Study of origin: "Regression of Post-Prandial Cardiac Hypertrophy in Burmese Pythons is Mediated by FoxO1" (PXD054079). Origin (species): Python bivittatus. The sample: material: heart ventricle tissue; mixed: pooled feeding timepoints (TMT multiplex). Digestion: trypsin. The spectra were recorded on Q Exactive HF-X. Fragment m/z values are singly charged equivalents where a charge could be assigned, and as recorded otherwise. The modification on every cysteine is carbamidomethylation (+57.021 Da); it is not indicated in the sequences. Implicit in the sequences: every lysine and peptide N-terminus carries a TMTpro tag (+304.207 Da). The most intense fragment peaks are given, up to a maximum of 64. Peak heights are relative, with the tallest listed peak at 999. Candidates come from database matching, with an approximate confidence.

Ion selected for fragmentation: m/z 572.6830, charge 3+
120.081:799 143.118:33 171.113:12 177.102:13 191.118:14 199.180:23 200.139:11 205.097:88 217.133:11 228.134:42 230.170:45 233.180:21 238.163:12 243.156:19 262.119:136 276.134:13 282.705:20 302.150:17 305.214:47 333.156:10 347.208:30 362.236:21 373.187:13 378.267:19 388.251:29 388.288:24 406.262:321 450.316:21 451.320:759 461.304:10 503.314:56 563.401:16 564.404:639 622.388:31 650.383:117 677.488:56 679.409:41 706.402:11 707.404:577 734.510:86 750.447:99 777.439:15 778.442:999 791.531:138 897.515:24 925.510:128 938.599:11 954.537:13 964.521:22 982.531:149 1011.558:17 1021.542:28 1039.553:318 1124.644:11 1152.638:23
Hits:
- TPFGAFGGLLK (0.99)
Modifications: only the fixed ones
Molecular formula: C70[13C]14H132N14[15N]4O19
Matched intensity: 95%
Bond coverage: 10 of 10
Protein match: 3-ketoacyl-CoA thiolase, mitochondrial (ACAA2, A0A9F2QY39)
Position in protein: 15-25
Residues whose order the peaks leave open: none
Fragment assignments: 451.320 [y1+], 564.404 [y2+], 282.705 [y2++], 677.488 [y3+], 734.510 [y4+], 791.531 [y5+], 938.599 [y6+], 406.262 [b1+], 503.314 [b2+], 650.383 [b3+], 707.404 [b4+], 778.442 [b5+], 925.510 [b6+], 982.531 [b7+], 1039.553 [b8+], 1152.638 [b9+], 964.521 [b7-H2O+], 1021.542 [b8-H2O+], 378.267 [a1+], 622.388 [a3+], 679.409 [a4+], 750.447 [a5+], 897.515 [a6+], 954.537 [a7+], 1011.558 [a8+], 1124.644 [a9+], 143.118 [internal GL-CO], 171.113 [internal GL], 177.102 [internal FG-CO], 205.097 [internal FG], 228.134 [internal GGL], 262.119 [internal FGG], 276.134 [internal FGA], 302.150 [internal PFG], 333.156 [internal GAFG], 373.187 [internal PFGA], 120.081 [imm F], 305.214 [tag ion]